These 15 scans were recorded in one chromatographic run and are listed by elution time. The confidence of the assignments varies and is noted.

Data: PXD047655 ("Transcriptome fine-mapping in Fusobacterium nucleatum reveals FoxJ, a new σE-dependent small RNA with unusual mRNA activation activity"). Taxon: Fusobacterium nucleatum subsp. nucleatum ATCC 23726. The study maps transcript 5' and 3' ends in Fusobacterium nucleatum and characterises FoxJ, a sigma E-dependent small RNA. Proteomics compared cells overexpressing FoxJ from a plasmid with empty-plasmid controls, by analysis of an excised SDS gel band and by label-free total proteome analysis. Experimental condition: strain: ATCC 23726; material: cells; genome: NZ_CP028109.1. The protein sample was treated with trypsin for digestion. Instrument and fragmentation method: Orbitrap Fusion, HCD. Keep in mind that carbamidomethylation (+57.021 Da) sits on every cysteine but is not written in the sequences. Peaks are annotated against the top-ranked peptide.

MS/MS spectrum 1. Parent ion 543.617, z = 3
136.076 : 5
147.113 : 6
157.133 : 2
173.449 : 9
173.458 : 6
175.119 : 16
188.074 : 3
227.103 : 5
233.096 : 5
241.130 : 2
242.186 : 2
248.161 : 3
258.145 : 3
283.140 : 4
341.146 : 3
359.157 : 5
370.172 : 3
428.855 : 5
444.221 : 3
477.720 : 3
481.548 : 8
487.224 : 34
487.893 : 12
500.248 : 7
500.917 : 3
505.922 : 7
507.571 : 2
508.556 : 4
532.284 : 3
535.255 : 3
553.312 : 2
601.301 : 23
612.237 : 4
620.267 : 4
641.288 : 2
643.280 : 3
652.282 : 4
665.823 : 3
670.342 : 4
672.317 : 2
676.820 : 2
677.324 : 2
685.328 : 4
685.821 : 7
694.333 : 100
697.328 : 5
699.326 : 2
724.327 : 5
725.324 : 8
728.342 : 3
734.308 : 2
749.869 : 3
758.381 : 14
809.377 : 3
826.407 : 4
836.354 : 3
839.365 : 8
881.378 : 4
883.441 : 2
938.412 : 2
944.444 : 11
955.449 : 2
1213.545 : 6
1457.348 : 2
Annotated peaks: 175.119 y1 | 620.267 y5 | 734.308 y6 | 944.444 y8 | 601.301 y10++ | 665.823 y11++ | 694.333 y12++ | 758.381 y13++ | 505.922 y13+++ | 242.186 b2 | 685.328 y12-H2O++ | 685.821 y12-NH3++ | 749.869 y13-NH3++ | 444.221 int GETR
Rank 1: LKGETRPINSENDR, confident, 99%

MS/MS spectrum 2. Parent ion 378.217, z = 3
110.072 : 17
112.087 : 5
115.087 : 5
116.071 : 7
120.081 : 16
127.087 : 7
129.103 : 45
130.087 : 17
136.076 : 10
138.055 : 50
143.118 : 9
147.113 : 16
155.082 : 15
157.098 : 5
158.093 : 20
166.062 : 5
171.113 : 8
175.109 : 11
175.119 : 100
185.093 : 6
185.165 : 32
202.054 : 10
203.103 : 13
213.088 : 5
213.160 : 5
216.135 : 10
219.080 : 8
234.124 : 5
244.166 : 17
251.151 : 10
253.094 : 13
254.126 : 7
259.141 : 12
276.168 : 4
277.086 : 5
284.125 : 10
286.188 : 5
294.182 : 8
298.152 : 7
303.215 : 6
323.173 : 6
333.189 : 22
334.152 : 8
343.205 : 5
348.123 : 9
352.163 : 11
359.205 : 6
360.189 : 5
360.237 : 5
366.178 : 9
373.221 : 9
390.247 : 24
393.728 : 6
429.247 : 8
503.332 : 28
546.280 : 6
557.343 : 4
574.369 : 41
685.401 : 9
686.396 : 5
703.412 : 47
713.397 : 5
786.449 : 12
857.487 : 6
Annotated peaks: none made
Rank 1: not identified

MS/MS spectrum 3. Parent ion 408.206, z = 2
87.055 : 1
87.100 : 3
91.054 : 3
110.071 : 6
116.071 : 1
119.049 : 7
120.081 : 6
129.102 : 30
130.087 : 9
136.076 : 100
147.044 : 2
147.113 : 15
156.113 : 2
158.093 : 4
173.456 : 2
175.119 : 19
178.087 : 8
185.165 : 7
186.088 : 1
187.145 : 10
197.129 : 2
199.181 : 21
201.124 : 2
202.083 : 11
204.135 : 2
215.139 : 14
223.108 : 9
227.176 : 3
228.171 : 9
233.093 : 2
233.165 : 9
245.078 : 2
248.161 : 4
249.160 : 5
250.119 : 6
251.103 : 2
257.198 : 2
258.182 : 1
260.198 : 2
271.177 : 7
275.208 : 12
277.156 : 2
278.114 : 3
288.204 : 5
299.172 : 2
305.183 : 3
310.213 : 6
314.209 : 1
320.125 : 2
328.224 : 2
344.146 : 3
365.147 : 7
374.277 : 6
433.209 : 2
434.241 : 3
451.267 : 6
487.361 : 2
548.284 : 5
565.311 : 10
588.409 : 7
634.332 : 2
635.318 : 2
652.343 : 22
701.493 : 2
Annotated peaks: none made
Rank 1: not identified

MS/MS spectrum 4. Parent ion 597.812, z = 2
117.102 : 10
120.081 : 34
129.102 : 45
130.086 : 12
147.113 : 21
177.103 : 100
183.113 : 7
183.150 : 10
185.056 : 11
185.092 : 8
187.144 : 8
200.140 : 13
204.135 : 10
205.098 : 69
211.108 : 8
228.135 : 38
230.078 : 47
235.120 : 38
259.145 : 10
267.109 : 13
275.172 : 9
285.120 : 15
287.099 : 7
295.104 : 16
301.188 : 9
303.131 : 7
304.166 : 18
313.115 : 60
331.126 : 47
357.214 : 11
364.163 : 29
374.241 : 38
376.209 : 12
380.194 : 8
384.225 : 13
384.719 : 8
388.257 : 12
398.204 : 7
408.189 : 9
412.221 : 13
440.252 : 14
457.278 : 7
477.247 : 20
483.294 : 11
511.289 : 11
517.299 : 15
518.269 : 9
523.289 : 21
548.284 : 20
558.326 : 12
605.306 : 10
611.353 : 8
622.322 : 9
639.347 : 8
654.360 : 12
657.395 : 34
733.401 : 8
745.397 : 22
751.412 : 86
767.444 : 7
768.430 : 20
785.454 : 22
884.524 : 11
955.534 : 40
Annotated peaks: none made
Rank 1: no reliable match

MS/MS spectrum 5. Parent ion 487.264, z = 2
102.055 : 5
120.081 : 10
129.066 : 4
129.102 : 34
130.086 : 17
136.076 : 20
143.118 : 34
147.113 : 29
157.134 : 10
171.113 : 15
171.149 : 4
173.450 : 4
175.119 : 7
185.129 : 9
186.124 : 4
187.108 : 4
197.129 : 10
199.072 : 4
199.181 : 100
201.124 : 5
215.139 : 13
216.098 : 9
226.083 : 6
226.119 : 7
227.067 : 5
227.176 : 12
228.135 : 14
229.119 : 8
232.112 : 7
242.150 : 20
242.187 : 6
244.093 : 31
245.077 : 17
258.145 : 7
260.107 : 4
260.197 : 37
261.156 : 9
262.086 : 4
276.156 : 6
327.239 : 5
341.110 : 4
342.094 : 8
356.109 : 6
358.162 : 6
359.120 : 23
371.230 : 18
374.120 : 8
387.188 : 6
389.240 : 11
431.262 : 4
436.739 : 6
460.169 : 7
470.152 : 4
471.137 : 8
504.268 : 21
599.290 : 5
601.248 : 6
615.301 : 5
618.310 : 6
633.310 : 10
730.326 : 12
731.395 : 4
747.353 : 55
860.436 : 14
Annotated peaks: 147.113 y1 | 276.156 y2 | 389.240 y3 | 731.395 y6 | 860.436 y7 | 358.162 b3 | 129.102 y1-H2O | 130.086 y1-NH3 | 258.145 y2-H2O | 371.230 y3-H2O | 215.139 a2 | 102.055 imm(E)
Rank 1: LEDNILEK, probable, 90%

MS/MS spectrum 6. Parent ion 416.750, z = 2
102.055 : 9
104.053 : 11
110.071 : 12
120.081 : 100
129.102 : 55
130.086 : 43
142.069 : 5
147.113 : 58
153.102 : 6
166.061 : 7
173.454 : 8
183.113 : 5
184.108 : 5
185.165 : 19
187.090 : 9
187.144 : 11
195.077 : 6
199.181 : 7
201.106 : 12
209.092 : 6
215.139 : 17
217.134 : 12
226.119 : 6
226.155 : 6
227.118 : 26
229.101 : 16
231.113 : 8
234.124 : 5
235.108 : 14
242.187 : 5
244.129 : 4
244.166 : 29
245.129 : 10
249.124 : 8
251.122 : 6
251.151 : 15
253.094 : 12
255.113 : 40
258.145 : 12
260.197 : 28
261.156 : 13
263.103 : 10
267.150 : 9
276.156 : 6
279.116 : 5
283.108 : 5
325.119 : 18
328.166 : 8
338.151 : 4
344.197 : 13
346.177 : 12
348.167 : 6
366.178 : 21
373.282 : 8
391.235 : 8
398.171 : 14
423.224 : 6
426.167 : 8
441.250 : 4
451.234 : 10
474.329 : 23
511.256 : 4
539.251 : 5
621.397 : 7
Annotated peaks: 147.113 y1 | 260.197 y2 | 373.282 y3 | 474.329 y4 | 621.397 y5 | 129.102 y1-H2O | 130.086 y1-NH3 | 242.187 y2-H2O | 195.077 b2-NH3 | 184.108 a2 | 328.166 int PFT-H2O | 346.177 int PFT | 120.081 imm(F)
Rank 1: NPFTLIK, probable, 90%

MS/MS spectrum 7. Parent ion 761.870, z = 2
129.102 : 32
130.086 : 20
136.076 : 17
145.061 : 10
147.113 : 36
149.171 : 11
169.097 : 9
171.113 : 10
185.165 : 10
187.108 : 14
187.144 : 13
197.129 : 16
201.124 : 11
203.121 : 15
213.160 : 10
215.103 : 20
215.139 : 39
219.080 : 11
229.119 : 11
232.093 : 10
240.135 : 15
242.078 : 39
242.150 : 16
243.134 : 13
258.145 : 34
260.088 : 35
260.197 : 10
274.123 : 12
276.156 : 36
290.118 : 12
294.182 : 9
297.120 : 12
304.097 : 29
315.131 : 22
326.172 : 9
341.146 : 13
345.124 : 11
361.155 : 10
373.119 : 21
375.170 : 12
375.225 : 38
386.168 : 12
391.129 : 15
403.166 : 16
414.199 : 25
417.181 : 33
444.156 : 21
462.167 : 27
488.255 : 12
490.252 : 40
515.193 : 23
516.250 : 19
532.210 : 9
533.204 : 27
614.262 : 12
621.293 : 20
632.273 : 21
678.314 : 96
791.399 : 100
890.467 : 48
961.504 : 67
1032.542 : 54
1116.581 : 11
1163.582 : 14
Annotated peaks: none made
Rank 1: none found

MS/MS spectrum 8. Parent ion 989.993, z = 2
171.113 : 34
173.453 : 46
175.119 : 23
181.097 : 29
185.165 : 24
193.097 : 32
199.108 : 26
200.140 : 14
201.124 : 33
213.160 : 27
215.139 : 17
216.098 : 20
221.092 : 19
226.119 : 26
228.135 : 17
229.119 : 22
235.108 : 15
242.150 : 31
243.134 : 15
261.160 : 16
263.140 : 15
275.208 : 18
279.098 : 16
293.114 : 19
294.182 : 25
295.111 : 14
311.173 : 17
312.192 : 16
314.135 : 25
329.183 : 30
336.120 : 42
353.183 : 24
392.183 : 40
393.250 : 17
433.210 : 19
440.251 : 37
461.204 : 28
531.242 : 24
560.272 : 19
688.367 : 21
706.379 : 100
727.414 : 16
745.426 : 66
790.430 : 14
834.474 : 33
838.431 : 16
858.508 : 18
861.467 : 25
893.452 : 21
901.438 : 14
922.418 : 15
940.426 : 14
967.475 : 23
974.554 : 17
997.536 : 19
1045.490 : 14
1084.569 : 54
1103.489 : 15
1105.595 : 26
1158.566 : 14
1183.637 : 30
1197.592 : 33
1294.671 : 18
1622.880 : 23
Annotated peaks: none made
Rank 1: no confident match

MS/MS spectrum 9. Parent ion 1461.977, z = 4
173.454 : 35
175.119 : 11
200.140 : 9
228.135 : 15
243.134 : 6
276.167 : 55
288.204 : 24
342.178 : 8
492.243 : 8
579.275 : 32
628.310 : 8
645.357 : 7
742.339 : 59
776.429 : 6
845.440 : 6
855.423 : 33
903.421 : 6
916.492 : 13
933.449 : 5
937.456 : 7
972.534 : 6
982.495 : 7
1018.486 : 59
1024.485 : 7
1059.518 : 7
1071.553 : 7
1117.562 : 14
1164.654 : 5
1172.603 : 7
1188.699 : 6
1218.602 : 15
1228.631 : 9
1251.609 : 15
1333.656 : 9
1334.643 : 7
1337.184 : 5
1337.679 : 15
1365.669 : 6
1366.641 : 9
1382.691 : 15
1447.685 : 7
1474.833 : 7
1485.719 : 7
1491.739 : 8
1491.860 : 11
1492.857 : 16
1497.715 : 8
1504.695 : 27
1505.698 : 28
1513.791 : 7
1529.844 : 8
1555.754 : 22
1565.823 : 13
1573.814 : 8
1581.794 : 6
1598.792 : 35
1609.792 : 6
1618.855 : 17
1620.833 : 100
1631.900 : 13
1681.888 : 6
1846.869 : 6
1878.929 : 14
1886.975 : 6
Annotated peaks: none made
Rank 1: unknown

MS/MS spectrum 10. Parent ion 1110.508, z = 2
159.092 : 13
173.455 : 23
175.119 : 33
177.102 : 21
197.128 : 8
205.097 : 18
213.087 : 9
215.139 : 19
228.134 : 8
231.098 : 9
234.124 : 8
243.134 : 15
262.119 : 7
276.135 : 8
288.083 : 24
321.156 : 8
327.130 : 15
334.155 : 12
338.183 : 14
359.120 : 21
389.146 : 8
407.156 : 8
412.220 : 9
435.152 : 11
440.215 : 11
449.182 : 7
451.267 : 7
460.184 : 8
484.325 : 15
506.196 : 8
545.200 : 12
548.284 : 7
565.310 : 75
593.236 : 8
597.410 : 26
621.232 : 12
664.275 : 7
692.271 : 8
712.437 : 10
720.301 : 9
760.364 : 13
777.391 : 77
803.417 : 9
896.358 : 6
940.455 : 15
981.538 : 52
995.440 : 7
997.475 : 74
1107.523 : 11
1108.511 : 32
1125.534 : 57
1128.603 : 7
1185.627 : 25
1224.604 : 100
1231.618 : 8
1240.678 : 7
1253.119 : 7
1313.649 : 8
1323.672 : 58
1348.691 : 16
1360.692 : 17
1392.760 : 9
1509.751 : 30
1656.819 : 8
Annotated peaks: none made
Rank 1: no peptide assigned

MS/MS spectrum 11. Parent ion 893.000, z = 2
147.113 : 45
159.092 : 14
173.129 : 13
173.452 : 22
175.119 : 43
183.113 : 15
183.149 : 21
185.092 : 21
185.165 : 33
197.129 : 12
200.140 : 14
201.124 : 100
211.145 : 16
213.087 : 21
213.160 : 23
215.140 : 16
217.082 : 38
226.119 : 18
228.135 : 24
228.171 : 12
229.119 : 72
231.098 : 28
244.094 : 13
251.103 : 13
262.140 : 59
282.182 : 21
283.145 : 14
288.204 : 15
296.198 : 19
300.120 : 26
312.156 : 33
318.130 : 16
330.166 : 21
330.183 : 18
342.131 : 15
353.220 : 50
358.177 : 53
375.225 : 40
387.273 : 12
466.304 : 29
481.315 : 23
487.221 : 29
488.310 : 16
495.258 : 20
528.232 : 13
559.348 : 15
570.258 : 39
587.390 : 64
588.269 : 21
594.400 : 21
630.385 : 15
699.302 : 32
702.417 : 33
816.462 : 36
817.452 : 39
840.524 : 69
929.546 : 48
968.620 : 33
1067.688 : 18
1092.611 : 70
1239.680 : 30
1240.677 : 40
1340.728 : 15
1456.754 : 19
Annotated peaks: none made
Rank 1: unidentified

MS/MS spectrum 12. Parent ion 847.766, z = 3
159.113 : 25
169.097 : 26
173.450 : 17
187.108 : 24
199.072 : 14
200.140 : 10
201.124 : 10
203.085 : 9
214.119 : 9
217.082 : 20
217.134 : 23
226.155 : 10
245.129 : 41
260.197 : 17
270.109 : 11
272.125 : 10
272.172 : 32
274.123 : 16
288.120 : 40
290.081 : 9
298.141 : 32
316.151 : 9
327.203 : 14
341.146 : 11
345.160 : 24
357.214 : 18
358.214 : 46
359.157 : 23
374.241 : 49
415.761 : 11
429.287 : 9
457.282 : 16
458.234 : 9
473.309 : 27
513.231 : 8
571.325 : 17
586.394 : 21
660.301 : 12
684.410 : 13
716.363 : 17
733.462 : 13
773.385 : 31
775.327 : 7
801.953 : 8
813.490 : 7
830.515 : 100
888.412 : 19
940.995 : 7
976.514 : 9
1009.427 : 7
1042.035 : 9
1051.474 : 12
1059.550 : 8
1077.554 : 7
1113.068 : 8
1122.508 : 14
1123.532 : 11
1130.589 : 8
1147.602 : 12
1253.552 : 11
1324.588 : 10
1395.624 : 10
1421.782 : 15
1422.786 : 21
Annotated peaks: none made
Rank 1: unknown
Seems to contain ions of: VSEAAMAYDGPKDDFIPFLVNLK/3 at m/z 847.43, with 187.108 b2 | 260.197 y2 | 316.151 b3 | 374.241 y3 | 473.309 y4 | 586.394 y5 | 660.301 b7 | 733.462 y6 | 830.515 y7

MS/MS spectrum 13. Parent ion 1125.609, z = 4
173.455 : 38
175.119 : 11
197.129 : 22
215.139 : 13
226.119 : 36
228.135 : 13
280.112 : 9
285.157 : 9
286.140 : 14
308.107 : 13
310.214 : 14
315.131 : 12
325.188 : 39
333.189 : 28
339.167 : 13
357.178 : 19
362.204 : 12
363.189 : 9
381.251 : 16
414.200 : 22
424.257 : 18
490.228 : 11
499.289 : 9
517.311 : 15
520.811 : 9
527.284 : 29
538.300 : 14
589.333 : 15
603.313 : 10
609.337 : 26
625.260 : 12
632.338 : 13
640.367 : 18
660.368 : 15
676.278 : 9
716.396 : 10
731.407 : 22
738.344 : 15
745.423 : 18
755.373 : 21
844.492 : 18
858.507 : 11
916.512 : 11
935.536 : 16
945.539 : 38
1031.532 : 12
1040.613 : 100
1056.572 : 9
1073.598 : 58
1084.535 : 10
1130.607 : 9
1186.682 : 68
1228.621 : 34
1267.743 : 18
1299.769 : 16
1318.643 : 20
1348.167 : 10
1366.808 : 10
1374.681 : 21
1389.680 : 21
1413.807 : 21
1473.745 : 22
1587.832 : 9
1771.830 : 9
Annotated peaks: none made
Rank 1: none found

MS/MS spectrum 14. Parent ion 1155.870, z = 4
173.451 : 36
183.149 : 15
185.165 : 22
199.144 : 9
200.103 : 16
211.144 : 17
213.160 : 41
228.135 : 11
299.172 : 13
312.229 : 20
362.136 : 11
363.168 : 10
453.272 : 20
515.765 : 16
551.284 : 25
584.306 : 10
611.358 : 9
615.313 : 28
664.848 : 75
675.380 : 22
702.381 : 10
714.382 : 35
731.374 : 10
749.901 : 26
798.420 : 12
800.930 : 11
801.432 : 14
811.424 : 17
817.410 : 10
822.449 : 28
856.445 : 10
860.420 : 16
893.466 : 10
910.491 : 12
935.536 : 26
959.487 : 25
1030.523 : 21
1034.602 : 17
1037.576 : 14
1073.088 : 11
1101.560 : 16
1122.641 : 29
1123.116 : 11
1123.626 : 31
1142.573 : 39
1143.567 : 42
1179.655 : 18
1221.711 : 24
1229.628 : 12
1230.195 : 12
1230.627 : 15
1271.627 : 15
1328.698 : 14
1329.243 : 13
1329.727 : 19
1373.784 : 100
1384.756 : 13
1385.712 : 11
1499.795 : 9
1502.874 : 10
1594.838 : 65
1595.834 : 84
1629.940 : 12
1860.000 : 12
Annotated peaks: none made
Rank 1: unknown

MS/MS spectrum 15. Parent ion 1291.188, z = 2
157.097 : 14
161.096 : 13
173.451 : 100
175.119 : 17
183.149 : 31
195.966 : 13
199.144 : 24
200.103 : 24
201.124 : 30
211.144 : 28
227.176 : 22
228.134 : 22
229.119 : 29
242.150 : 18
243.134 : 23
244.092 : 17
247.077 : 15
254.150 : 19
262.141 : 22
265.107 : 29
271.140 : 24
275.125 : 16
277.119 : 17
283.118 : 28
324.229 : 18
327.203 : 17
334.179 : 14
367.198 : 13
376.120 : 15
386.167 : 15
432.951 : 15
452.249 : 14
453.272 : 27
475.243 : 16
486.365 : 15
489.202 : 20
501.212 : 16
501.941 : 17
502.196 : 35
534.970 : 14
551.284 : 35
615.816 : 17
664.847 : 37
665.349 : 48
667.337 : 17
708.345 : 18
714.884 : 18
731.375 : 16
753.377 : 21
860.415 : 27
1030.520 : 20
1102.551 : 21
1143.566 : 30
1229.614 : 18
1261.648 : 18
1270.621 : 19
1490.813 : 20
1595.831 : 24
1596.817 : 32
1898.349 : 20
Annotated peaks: none made
Rank 1: not identified